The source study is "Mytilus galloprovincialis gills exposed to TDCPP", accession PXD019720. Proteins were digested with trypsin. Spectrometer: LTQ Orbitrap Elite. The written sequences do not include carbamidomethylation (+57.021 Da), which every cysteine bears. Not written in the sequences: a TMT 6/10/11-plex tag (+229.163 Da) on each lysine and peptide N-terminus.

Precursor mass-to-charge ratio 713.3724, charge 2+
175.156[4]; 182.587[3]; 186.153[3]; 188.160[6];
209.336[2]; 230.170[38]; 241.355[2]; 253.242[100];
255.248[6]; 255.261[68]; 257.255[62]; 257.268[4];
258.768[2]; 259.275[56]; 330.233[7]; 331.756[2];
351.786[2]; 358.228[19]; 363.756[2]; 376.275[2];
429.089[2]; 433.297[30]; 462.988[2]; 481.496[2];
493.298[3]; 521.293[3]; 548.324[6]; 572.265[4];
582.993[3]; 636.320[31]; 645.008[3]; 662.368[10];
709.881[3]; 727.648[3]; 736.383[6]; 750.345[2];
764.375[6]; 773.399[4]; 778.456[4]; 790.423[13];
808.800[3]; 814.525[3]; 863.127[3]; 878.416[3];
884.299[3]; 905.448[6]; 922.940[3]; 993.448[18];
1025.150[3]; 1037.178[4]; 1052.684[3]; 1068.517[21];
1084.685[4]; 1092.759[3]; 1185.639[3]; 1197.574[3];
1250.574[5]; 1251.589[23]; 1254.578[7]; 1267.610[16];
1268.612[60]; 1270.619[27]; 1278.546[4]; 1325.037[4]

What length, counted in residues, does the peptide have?
8 amino acid residues.

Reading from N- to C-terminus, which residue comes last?
Lysine (K).

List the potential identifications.
QYDQNDGK
Confidence: 99%

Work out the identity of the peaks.
230.17: cleaved tag; 636.32: b3; 433.30: y2; 1068.52: y7; 358.23: b1; 993.45: b6; 790.42: y5; 662.37: y4; 330.23: a1; 905.45: y6; 736.38: a4; 548.32: y3; 764.38: b4; 773.40: y5-NH3; 493.30: a2; 521.29: b2; 878.42: b5; 376.28: y1

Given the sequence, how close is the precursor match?
The calculated m/z equals 713.3724; accordingly, the error equals +0.1 ppm.

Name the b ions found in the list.
b1, b2, b3, b4, b5 and b6.